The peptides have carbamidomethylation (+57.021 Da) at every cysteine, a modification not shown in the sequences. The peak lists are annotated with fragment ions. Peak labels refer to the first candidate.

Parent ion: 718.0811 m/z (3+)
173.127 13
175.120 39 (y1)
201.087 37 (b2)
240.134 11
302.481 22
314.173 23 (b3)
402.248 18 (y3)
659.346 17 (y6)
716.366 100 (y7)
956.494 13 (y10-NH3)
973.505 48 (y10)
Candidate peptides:
1. EALILQTALILGSIGAADQVR: 90%
Mods: none
Error: -2.3 ppm
Bond coverage: 7 of 20
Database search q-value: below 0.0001
Precursor neutral mass: 2151.221 Da
Order taken from the database: E1-A2, I4-L11, G12-I14, A16-D18, Q19-V20

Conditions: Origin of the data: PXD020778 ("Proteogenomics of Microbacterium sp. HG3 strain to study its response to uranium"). Sample from Microbacterium sp. Sample conditions: strain: HG3. The digesting enzyme was trypsin. Instrument of acquisition: Q Exactive HF.